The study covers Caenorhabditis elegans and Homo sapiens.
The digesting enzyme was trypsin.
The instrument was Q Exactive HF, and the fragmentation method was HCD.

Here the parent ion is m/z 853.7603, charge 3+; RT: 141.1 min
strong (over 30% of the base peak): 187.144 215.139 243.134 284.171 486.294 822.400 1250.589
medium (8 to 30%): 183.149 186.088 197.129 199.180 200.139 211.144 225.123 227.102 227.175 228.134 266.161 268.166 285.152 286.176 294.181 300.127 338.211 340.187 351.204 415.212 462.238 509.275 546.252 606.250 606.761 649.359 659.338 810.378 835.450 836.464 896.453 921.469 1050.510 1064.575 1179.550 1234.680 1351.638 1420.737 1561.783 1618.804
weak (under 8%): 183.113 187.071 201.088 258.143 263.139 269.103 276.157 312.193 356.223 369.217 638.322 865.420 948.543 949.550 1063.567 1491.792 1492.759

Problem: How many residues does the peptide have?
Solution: 23 residues in total.

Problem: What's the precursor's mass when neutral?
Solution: 2558.259 Da, from (m/z − 1.00728) × 3.

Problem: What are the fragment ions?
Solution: 284.171 y2, 415.212 y3, 546.252 y4, 659.338 y5, 822.400 y6, 921.469 y7, 1050.510 y8, 1179.550 y9, 1250.589 y10, 1351.638 y11, 1561.783 y13, 1618.804 y14, 243.134 b2, 266.161 y2-18, 865.420 y15-17(2+), 225.123 b2-18, 338.211 b3-18, 509.275 b5-18, 215.139 a2, 183.149 int(PL-28), 186.088 int(GQ), 199.180 int(LL-28), 200.139 int(LN-28), 201.088 int(AE), 211.144 int(PL), 227.175 int(LL), 228.134 int(LN), 263.139 int(VY), 268.166 int(GPL), 294.181 int(PLT-18), 312.193 int(PLT)

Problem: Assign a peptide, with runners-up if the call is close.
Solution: ELLNGQSAQGPLTAEEVYLMMHK (confident, 99%)
Another precursor seems to contribute: TLANAGLDLSVYPLEK (2+, m/z 852.47): 276.157 y2, 286.176 b3, 486.294 y4, 649.359 y5, 948.543 y8, 1063.567 y9